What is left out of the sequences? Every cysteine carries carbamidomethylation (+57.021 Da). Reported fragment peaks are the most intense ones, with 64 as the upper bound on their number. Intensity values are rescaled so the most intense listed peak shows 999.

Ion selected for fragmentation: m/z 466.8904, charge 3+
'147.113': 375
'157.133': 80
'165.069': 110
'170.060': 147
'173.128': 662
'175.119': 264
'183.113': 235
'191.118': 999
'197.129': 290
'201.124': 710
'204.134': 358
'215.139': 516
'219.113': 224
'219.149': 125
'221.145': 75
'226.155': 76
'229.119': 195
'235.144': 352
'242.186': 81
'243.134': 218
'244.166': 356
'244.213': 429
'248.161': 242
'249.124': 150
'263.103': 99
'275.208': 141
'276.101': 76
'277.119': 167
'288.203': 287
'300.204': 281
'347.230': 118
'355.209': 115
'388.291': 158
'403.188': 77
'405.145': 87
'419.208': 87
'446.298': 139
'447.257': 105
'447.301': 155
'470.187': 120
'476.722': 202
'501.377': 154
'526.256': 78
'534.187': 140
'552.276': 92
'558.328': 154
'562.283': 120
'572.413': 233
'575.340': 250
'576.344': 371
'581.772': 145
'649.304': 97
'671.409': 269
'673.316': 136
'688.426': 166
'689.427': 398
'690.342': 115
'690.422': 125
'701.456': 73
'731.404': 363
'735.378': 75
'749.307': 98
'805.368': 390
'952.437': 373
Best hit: AFEVFDQDKDGK [secure]
Modifications: none
Elemental formula: C62H91N15O22
Theoretical neutral mass: 1397.6463 Da
Precursor mass error: +2.2 ppm
Explained intensity: 26%
Bonds covered: 9 of 11
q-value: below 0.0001
Protein match: Calmodulin, putative (EHI_000130, C4MB98)
Residues: 91-102
Species: Entamoeba histolytica
Stretches of unproven order: A1-F2, K9-D10
Peak identities:
191.118: a2
805.368: y7
147.113: y1
952.437: y8
204.134: y2
219.113: b2
476.722: y8++
581.772: y10-H2O++
673.316: y6-NH3
562.283: y5
690.342: y6
447.257: y4
526.256: y9++
403.188: y7++
Likely co-fragmented peptide: EIIEVVTK [z=2] - b2 243.134, y2 248.161, y3 347.230, y4 446.298, y5 575.340, y6 688.426

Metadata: The sample derives from Entamoeba histolytica HM-1:IMSS. The digestion used trypsin. The mass spectrometer used for acquisition was Orbitrap Fusion Lumos.